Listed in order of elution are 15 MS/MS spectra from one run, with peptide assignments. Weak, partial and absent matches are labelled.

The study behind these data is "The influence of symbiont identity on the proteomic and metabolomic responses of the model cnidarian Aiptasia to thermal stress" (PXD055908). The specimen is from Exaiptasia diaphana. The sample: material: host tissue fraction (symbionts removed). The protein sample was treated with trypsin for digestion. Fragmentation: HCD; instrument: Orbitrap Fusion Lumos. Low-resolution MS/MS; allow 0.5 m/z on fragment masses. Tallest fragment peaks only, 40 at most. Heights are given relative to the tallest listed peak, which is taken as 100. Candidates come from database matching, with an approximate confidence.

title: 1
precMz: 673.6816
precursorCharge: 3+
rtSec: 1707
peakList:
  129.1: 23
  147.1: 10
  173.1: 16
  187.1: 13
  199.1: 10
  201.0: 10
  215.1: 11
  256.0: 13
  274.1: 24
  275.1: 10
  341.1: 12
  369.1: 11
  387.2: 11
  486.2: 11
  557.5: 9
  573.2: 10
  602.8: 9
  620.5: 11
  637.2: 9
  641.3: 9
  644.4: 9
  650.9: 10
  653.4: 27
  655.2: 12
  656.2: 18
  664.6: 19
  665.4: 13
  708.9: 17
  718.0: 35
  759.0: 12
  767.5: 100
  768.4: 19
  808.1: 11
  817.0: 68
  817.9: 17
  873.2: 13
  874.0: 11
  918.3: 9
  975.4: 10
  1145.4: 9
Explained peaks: y1 +K (147.1) | y7 (918.3) | y8 +G (975.4) | y10++ +ND (602.8) | y11++ +T (653.4) | y12++ +E (718.0) | y13++ +V (767.5) | y14++ +V (817.0) | b2 +GD (173.1) | b3 +T (274.1) | b4 +L (387.2) | b5 +V (486.2) | y1-H2O (129.1) | y12-H2O++ (708.9) | y14-H2O++ (808.1) | b3-H2O (256.0) | b4-H2O (369.1) | y5-NH3 or y11-H2O++ (644.4) | b16++ or y15++ (873.2)
Best candidate: GDTLVVETNDGKEE(+57.02)TVKK (unlikely); alternatively GDTLVVETNDGKE(+57.02)ETVKK (unlikely); alternatively GDTLVVETND(+57.02)GKEETVKK (unlikely)

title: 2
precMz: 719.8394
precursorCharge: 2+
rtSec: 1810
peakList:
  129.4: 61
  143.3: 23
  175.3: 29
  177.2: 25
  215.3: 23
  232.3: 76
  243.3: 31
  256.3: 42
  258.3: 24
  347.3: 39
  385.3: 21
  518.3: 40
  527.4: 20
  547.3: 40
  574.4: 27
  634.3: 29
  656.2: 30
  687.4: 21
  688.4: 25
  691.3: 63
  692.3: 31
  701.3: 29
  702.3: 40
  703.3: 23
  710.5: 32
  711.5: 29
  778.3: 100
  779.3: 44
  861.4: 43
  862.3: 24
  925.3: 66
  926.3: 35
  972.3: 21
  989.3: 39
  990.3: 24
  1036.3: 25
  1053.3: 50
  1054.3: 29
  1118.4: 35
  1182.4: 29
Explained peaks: y1 +R (175.3) | y2 +G (232.3) | y3 +D (347.3) | y5 +SI (547.3) | y6 +S (634.3) | y7 +G (691.3) | y8 +S (778.3) | y9 +M(+15.99) (925.3) | y10 +Q (1053.3) | y10++ (527.4) | y11 +E (1182.4) | b2 +AA (143.3) | b3 +L (256.3) | b4 +E (385.3) | y2-NH3 (215.3) | precursor-H2O++ (710.5) | y7 M+1 (692.3) | y8 M+1 (779.3) | y9 M+1 (926.3) | y10 M+1 (1054.3)
Best candidate: AALEQM(+15.99)SGSSIDGR as its M+1 isotope (confident)

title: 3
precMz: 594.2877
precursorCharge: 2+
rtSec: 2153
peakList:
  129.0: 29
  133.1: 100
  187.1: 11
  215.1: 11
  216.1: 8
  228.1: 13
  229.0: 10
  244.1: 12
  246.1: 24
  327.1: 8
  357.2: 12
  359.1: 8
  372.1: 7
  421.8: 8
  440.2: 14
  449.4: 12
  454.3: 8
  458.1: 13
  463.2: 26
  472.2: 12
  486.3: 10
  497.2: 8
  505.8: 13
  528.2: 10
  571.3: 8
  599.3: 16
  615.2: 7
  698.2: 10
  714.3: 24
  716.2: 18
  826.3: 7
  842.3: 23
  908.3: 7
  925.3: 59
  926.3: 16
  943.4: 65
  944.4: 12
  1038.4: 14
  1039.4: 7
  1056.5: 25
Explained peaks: y7 (716.2) | b2 +D(+57.02)A (244.1) | b3 +D (359.1) | b4 +I (472.2) | y7-H2O (698.2) | b4-H2O (454.3)
Best candidate: D(+57.02)ADIGVAEANR (unlikely); alternatively NNKDGMFHPK (unlikely); alternatively (+57.02)-DADIGVAEANR (unlikely)

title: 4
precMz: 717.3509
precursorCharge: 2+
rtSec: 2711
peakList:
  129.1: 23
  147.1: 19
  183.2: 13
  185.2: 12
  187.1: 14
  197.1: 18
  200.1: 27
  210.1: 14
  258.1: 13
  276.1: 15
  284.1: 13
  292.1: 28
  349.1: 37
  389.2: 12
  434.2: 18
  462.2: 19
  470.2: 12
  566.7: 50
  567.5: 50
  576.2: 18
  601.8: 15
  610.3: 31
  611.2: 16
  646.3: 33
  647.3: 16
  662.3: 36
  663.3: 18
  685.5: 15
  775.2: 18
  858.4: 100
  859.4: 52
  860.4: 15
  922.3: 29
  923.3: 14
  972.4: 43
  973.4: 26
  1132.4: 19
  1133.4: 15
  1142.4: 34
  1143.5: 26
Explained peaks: y1 +K (147.1) | y2 +E (276.1) | y3 +I (389.2) | y6 +GTD (662.3) | y8 +PV (858.4) | y9 +N (972.4) | y11 +GL (1142.4) | b2 +(+57.02)-SM(+15.99) (292.1) | b3 +G (349.1) | b4 +L (462.2) | b5 +N (576.2) | y1-H2O (129.1) | y2-H2O (258.1) | a4 (434.2) | y6 M+1 (663.3) | y8 M+1 (859.4) | y9 M+1 (973.4) | y11 M+1 (1143.5)
Best candidate: (+57.02)-SM(+15.99)GLNPVGTDIEK (probable)

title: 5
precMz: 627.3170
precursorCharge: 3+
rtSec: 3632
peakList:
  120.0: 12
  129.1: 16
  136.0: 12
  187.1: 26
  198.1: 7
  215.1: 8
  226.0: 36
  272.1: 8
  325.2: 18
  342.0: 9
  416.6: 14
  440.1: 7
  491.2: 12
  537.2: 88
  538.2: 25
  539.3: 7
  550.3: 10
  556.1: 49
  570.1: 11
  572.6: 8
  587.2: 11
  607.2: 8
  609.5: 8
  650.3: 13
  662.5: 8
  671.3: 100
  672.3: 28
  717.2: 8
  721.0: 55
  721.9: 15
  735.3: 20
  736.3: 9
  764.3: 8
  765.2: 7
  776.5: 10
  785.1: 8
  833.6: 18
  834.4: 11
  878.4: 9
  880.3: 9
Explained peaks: y6 (735.3) | y9++ +DH(+57.02)V (572.6) | y11++ +PT (671.3) | y12++ +V (721.0) | y13++ +Q (785.1) | y14++ +P (833.6) | y14+++ (556.1) | b2 +DV (215.1) | b4 +PQ (440.1) | y6-H2O (717.2) | y11-H2O++ (662.5) | b2-NH3 (198.1) | a2 (187.1) | imm F (120.0) | y6 M+1 (736.3)
Best candidate: DVPQVPTDH(+57.02)VFEVNAR (unlikely); alternatively DVPQVPTD(+57.02)HVFEVNAR (unlikely)

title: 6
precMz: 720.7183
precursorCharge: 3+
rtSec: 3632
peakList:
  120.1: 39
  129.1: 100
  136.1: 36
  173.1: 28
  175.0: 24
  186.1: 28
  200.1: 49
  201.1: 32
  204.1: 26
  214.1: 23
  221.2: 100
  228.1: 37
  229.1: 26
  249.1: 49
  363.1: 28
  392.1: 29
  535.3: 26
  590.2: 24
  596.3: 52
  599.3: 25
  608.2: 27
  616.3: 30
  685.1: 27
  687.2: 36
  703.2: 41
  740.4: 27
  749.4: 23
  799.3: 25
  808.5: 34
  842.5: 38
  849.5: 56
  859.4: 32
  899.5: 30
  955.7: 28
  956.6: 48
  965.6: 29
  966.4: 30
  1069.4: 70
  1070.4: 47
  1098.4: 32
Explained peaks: y2 +GK (204.1) | y6 (616.3) | y7 +A (687.2) | y9 +GD (859.4) | y11 +PI (1069.4) | y12++ +K (599.3) | y14++ +AT (685.1) | y15++ +Q (749.4) | y16++ +V (799.3) | y17++ +T (849.5) | y18++ +V (899.5) | y19++ +N (955.7) | b2 +TF (249.1) | b3 +N (363.1) | y1-H2O (129.1) | y2-H2O (186.1) | y12-H2O++ (590.2) | y15-H2O++ (740.4) | a2 (221.2) | y11++ or a5 (535.3) | imm F (120.1) | y11 M+1 (1070.4)
Best candidate: TFNVTVQATKPIGDAPSLDGK as its M+1 isotope (confident)

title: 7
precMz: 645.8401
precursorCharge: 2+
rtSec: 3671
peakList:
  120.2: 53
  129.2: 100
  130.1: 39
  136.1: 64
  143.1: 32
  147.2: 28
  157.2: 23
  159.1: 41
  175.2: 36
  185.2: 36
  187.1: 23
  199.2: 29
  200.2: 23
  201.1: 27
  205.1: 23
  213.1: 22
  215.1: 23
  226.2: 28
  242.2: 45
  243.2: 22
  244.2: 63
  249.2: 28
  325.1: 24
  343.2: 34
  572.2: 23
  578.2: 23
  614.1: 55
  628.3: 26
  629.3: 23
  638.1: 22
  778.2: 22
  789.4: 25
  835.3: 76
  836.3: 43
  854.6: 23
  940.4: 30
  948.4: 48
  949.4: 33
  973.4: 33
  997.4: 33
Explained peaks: y1 +K (147.2) | y7 (778.2) | y8 +G (835.3) | y9 +L (948.4) | b2 +EN (244.2) | b3 +V (343.2) | b9 (940.4) | b10 +G (997.4) | y11-H2O++ (572.2) | b3-H2O (325.1) | imm F (120.2) | y8 M+1 (836.3) | y9 M+1 (949.4)
Best candidate: ENVLGAE(+57.02)GLGFK (unlikely)

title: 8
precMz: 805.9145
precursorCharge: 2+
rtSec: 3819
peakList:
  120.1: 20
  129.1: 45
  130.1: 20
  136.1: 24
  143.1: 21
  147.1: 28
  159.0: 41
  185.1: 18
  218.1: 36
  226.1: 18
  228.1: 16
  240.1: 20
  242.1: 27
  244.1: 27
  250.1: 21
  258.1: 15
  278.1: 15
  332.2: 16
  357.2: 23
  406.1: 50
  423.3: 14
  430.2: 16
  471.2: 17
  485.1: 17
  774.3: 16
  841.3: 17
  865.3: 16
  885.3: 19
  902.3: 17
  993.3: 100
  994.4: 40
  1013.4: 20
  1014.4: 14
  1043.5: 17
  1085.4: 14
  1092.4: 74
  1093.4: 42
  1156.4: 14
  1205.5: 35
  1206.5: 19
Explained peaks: y6 (865.3) | y8 +GA (993.3) | y9 +V (1092.4) | y10 +I (1205.5) | b2 +NY (278.1) | b3 +Q (406.1) | b9-H2O (1013.4) | a2 (250.1) | imm Y (136.1) | y8 M+1 (994.4) | y9 M+1 (1093.4) | y10 M+1 (1206.5)
Best candidate: NYQIVGAE(+57.02)VIYER (unlikely); alternatively NYQIVGAEVIYE(+57.02)R (unlikely)

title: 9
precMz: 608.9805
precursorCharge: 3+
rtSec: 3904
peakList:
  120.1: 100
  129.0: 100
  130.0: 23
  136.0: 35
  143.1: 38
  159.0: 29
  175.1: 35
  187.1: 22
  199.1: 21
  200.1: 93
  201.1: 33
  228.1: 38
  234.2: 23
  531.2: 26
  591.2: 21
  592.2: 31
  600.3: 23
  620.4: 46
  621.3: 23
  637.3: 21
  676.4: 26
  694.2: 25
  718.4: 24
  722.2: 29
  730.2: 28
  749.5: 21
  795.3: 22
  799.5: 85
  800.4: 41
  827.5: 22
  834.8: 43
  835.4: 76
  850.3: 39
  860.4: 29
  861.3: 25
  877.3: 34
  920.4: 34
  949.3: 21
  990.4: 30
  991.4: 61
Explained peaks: y1 +R (175.1) | y5 (637.3) | y7 +SA (795.3) | y14++ (799.5) | y15++ +A (834.8) | b2 +(+57.02)-VA (228.1) | b12++ (676.4) | a1 (129.0) | a2 (200.1) | imm F (120.1) | imm Y (136.0)
Best candidate: (+57.02)-VAVDRDGLFSAYEAVR (possible)

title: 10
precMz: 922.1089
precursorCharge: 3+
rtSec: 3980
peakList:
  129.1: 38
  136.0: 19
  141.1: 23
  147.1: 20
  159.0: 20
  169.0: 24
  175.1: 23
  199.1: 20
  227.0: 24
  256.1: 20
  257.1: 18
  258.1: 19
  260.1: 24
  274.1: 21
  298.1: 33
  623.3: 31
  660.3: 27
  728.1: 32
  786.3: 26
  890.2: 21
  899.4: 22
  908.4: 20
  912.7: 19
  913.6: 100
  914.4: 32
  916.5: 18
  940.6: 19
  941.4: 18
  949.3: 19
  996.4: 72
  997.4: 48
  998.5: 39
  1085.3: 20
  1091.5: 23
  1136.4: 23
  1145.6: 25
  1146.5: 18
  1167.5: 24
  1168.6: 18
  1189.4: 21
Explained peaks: y1 +R (175.1) | y8 (1085.3) | y15++ (949.3) | y18++ +SVV (1091.5) | y18+++ (728.1) | b2 +AP (169.0) | b3 +E (298.1) | b9 (996.4) | a2 (141.1) | imm Y (136.0) | b9 M+1 (997.4)
Best candidate: APEID(+57.02)SVVQQQQALDDKYDELM(+15.99)R (unlikely)

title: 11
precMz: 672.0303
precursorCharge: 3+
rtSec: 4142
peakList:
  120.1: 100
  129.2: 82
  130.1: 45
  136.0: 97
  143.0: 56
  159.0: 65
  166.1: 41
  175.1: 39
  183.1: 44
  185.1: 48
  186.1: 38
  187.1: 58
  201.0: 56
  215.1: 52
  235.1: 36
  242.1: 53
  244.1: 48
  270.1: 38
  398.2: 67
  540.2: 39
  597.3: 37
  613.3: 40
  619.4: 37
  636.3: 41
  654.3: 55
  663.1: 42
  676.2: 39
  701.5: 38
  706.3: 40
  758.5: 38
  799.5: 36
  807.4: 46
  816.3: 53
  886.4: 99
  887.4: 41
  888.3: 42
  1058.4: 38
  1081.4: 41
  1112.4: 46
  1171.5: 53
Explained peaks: y6 (619.4) | y7 +G (676.2) | y9 +PL (886.4) | y10 +D(+57.02) (1058.4) | y11 +L (1171.5) | y12++ +V (636.3) | y15++ +VDL (799.5) | b2 +IT (215.1) | b11++ (613.3) | a2 (187.1) | y9 M+1 (887.4)
Best candidate: ITDSVDLVLD(+57.02)PLGGADTKK (unlikely)

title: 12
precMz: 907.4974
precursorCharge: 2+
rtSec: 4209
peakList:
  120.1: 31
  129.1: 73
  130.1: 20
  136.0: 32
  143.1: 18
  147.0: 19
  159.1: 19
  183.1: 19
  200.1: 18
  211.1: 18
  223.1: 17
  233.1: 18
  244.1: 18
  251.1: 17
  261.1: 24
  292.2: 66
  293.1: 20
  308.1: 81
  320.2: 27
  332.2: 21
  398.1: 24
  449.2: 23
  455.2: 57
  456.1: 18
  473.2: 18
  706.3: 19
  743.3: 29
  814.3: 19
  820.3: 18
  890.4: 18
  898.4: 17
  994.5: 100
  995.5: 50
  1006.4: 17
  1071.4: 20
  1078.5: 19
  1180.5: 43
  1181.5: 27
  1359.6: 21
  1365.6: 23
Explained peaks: y5 (473.2) | y10 (994.5) | y12 +GE (1180.5) | y14 +GQ (1365.6) | b2 +(+57.02)-VY (320.2) | b7 (820.3) | y5-H2O (455.2) | a1 (129.1) | a2 (292.2) | b3 or y9++ (449.2) | precursor-H2O++ (898.4) | imm Y (136.0) | y5-H2O M+1 (456.1) | y10 M+1 (995.5) | y12 M+1 (1181.5)
Best candidate: (+57.02)-VYEGQGEPVVIIAVAGR (unlikely)

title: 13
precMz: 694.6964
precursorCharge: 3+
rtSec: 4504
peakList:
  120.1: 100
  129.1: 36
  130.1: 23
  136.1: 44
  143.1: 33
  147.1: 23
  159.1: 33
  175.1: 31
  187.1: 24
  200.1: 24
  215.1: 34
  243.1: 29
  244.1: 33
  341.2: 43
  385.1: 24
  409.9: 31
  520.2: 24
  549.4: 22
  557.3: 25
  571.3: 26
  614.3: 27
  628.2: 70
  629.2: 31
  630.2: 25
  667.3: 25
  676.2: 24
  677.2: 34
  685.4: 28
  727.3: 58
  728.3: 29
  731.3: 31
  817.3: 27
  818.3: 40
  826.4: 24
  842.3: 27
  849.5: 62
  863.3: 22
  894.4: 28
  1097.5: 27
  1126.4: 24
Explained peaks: y1 +R (175.1) | y3 +PL (385.1) | y4 +E(+57.02) (571.3) | y5 +G (628.2) | y6 +V (727.3) | y7 +V (826.4) | b2 +EN (244.1) | b3++ +E (187.1) | b15++ (849.5) | y5 M+1 (629.2) | y6 M+1 (728.3)
Best candidate: ENEDIVKDVDVVVGE(+57.02)PLR (possible)

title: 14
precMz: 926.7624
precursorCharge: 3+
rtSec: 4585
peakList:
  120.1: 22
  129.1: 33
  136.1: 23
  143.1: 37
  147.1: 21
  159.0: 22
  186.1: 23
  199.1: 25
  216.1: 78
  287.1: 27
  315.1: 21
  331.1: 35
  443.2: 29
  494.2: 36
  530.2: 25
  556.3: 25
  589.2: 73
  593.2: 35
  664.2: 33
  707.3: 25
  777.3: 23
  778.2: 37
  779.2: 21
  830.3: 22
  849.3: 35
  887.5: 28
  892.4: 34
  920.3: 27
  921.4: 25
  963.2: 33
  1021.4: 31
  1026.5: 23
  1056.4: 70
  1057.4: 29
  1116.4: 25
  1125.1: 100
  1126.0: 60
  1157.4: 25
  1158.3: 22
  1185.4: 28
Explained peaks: y1 +K (147.1) | y8 (963.2) | y9 +H(+57.02) (1157.4) | y14++ (830.3) | y15++ +D (887.5) | y19++ (1125.1) | b2 +SQ (216.1) | b3 +A (287.1) | b5 +NE (530.2) | y1-H2O (129.1) | b2-NH3 (199.1) | imm F (120.1) | imm Y (136.1) | y9 M+1 (1158.3)
Best candidate: SQANEPTNYDTSSILH(+57.02)YANYAFSK (unlikely)

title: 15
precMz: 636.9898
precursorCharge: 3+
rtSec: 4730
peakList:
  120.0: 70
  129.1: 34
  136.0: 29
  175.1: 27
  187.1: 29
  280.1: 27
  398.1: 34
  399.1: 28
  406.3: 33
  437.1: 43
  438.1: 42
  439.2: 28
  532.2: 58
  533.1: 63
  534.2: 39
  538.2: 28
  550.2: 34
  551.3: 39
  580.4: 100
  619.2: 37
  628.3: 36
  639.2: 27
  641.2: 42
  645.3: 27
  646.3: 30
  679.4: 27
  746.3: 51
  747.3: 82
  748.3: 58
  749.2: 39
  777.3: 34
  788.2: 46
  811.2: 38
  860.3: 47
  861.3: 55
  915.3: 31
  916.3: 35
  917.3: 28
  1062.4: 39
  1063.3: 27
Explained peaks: y6 (747.3) | y7 +L (860.3) | y10++ +NNA (580.4) | y1-H2O (129.1) | y5 or b5 (619.2) | y11++ or b11++ (645.3) | imm F (120.0)
Best candidate: IQTFEENNALKDDLEK as its M+2 isotope (unlikely)